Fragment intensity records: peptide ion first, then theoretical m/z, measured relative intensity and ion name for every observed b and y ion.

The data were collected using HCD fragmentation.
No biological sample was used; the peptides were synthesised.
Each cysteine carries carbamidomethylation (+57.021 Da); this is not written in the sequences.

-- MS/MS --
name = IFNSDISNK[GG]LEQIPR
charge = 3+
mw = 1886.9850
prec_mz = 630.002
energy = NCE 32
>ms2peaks
	mz=175.119 | RelativeIntensity=9 | ann=y1
	mz=261.160 | RelativeIntensity=32 | ann=b2
	mz=272.172 | RelativeIntensity=100 | ann=y2
	mz=375.203 | RelativeIntensity=6 | ann=b3
	mz=385.256 | RelativeIntensity=30 | ann=y3
	mz=462.235 | RelativeIntensity=2 | ann=b4
	mz=499.293 | RelativeIntensity=7 | ann=y7^2
	mz=513.314 | RelativeIntensity=43 | ann=y4
	mz=556.315 | RelativeIntensity=5 | ann=y8^2
	mz=567.283 | RelativeIntensity=2 | ann=b9^2
	mz=577.262 | RelativeIntensity=8 | ann=b5
	mz=599.831 | RelativeIntensity=12 | ann=y9^2
	mz=642.357 | RelativeIntensity=80 | ann=y5
	mz=656.373 | RelativeIntensity=7 | ann=y10^2
	mz=690.346 | RelativeIntensity=2 | ann=b6
	mz=713.886 | RelativeIntensity=5 | ann=y11^2
	mz=755.441 | RelativeIntensity=66 | ann=y6
	mz=757.402 | RelativeIntensity=20 | ann=y12^2
	mz=777.378 | RelativeIntensity=1 | ann=b7
	mz=814.424 | RelativeIntensity=16 | ann=y13^2
	mz=887.958 | RelativeIntensity=11 | ann=y14^2
	mz=997.579 | RelativeIntensity=18 | ann=y7
	mz=1111.622 | RelativeIntensity=18 | ann=y8
	mz=1133.559 | RelativeIntensity=3 | ann=b9
	mz=1198.654 | RelativeIntensity=51 | ann=y9
	mz=1311.738 | RelativeIntensity=8 | ann=y10
	mz=1426.765 | RelativeIntensity=4 | ann=y11
	mz=1513.797 | RelativeIntensity=3 | ann=y12

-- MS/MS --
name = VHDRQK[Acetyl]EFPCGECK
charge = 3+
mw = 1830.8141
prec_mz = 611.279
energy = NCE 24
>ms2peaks
	mz=147.113 | RelativeIntensity=5 | ann=y1
	mz=237.135 | RelativeIntensity=22 | ann=b2
	mz=307.143 | RelativeIntensity=13 | ann=y2
	mz=318.664 | RelativeIntensity=3 | ann=b5^2
	mz=375.649 | RelativeIntensity=29 | ann=y6^2
	mz=403.717 | RelativeIntensity=18 | ann=b6^2
	mz=449.183 | RelativeIntensity=12 | ann=y7^2
	mz=468.238 | RelativeIntensity=44 | ann=b7^2
	mz=541.773 | RelativeIntensity=76 | ann=b8^2
	mz=590.299 | RelativeIntensity=5 | ann=b9^2
	mz=653.238 | RelativeIntensity=3 | ann=y5
	mz=670.314 | RelativeIntensity=3 | ann=b10^2
	mz=740.837 | RelativeIntensity=9 | ann=y11^2
	mz=750.291 | RelativeIntensity=63 | ann=y6
	mz=763.346 | RelativeIntensity=22 | ann=b12^2
	mz=798.351 | RelativeIntensity=100 | ann=y12^2
	mz=843.362 | RelativeIntensity=5 | ann=b13^2
	mz=866.880 | RelativeIntensity=8 | ann=y13^2
	mz=897.359 | RelativeIntensity=14 | ann=y7
	mz=935.469 | RelativeIntensity=11 | ann=b7
	mz=1082.538 | RelativeIntensity=18 | ann=b8

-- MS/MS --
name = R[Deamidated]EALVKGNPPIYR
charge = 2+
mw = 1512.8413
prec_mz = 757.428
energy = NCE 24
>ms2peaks
	mz=175.119 | RelativeIntensity=7 | ann=y1
	mz=287.135 | RelativeIntensity=3 | ann=b2
	mz=338.182 | RelativeIntensity=3 | ann=y2
	mz=358.172 | RelativeIntensity=9 | ann=b3
	mz=471.256 | RelativeIntensity=15 | ann=b4
	mz=548.319 | RelativeIntensity=2 | ann=y4
	mz=570.325 | RelativeIntensity=16 | ann=b5
	mz=578.846 | RelativeIntensity=3 | ann=y10^2
	mz=614.364 | RelativeIntensity=31 | ann=y11^2
	mz=645.372 | RelativeIntensity=36 | ann=y5
	mz=678.885 | RelativeIntensity=100 | ann=y12^2
	mz=698.420 | RelativeIntensity=2 | ann=b6
	mz=755.441 | RelativeIntensity=3 | ann=b7
	mz=759.415 | RelativeIntensity=8 | ann=y6
	mz=816.436 | RelativeIntensity=56 | ann=y7
	mz=869.484 | RelativeIntensity=19 | ann=b8
	mz=944.531 | RelativeIntensity=44 | ann=y8
	mz=1043.600 | RelativeIntensity=25 | ann=y9
	mz=1156.684 | RelativeIntensity=4 | ann=y10
	mz=1227.721 | RelativeIntensity=8 | ann=y11

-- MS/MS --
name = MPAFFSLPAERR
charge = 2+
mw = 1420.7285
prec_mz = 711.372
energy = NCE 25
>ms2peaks
	mz=175.119 | RelativeIntensity=63 | ann=y1
	mz=229.101 | RelativeIntensity=9 | ann=b2
	mz=300.138 | RelativeIntensity=26 | ann=b3
	mz=331.220 | RelativeIntensity=100 | ann=y2
	mz=447.206 | RelativeIntensity=17 | ann=b4
	mz=488.272 | RelativeIntensity=6 | ann=y8^2
	mz=561.806 | RelativeIntensity=23 | ann=y9^2
	mz=594.274 | RelativeIntensity=20 | ann=b5
	mz=597.325 | RelativeIntensity=51 | ann=y10^2
	mz=628.353 | RelativeIntensity=40 | ann=y5
	mz=645.851 | RelativeIntensity=57 | ann=y11^2
	mz=741.437 | RelativeIntensity=14 | ann=y6
	mz=794.391 | RelativeIntensity=20 | ann=b7
	mz=828.469 | RelativeIntensity=29 | ann=y7
	mz=975.537 | RelativeIntensity=23 | ann=y8
	mz=1091.523 | RelativeIntensity=26 | ann=b10
	mz=1193.643 | RelativeIntensity=11 | ann=y10
	mz=1247.624 | RelativeIntensity=43 | ann=b11

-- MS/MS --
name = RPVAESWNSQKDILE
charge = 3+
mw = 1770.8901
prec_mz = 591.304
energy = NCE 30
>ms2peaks
	mz=148.060 | RelativeIntensity=76 | ann=y1
	mz=254.161 | RelativeIntensity=3 | ann=b2
	mz=261.145 | RelativeIntensity=28 | ann=y2
	mz=320.674 | RelativeIntensity=1 | ann=b6^2
	mz=353.230 | RelativeIntensity=6 | ann=b3
	mz=413.714 | RelativeIntensity=3 | ann=b7^2
	mz=424.267 | RelativeIntensity=5 | ann=b4
	mz=470.735 | RelativeIntensity=4 | ann=b8^2
	mz=514.251 | RelativeIntensity=5 | ann=b9^2
	mz=553.309 | RelativeIntensity=16 | ann=b5
	mz=578.281 | RelativeIntensity=1 | ann=b10^2
	mz=617.350 | RelativeIntensity=5 | ann=y5
	mz=640.341 | RelativeIntensity=27 | ann=b6
	mz=642.328 | RelativeIntensity=4 | ann=b11^2
	mz=699.842 | RelativeIntensity=100 | ann=b12^2
	mz=745.409 | RelativeIntensity=3 | ann=y6
	mz=756.384 | RelativeIntensity=65 | ann=b13^2
	mz=812.926 | RelativeIntensity=9 | ann=b14^2
	mz=826.421 | RelativeIntensity=15 | ann=b7
	mz=832.441 | RelativeIntensity=8 | ann=y7
	mz=940.464 | RelativeIntensity=10 | ann=b8
	mz=946.484 | RelativeIntensity=4 | ann=y8
	mz=1027.496 | RelativeIntensity=3 | ann=b9
	mz=1155.554 | RelativeIntensity=11 | ann=b10

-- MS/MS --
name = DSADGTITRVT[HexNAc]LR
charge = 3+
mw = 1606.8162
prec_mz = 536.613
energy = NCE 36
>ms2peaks
	mz=175.119 | RelativeIntensity=14 | ann=y1
	mz=203.066 | RelativeIntensity=22 | ann=b2
	mz=274.103 | RelativeIntensity=3 | ann=b3
	mz=288.203 | RelativeIntensity=1 | ann=y2
	mz=389.130 | RelativeIntensity=2 | ann=b4
	mz=474.777 | RelativeIntensity=5 | ann=y6^2
	mz=531.319 | RelativeIntensity=7 | ann=y7^2
	mz=581.843 | RelativeIntensity=8 | ann=y8^2
	mz=592.330 | RelativeIntensity=1 | ann=y3
	mz=610.354 | RelativeIntensity=100 | ann=y9^2
	mz=667.867 | RelativeIntensity=90 | ann=y10^2
	mz=691.398 | RelativeIntensity=2 | ann=y4
	mz=703.386 | RelativeIntensity=86 | ann=y11^2
	mz=746.902 | RelativeIntensity=5 | ann=y12^2

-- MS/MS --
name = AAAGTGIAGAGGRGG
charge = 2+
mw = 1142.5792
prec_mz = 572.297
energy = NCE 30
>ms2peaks
	mz=143.081 | RelativeIntensity=18 | ann=b2
	mz=214.119 | RelativeIntensity=8 | ann=b3
	mz=271.140 | RelativeIntensity=7 | ann=b4
	mz=346.183 | RelativeIntensity=4 | ann=y4
	mz=372.188 | RelativeIntensity=5 | ann=b5
	mz=403.205 | RelativeIntensity=19 | ann=y5
	mz=429.209 | RelativeIntensity=7 | ann=b6
	mz=437.230 | RelativeIntensity=2 | ann=y11^2
	mz=465.741 | RelativeIntensity=3 | ann=y12^2
	mz=474.242 | RelativeIntensity=10 | ann=y6
	mz=501.260 | RelativeIntensity=5 | ann=y13^2
	mz=506.270 | RelativeIntensity=2 | ann=b13^2
	mz=531.263 | RelativeIntensity=67 | ann=y7
	mz=536.778 | RelativeIntensity=2 | ann=y14^2
	mz=542.293 | RelativeIntensity=7 | ann=b7
	mz=602.300 | RelativeIntensity=100 | ann=y8
	mz=613.330 | RelativeIntensity=3 | ann=b8
	mz=715.385 | RelativeIntensity=29 | ann=y9
	mz=772.406 | RelativeIntensity=50 | ann=y10
	mz=873.454 | RelativeIntensity=13 | ann=y11
	mz=930.475 | RelativeIntensity=19 | ann=y12
	mz=1001.512 | RelativeIntensity=9 | ann=y13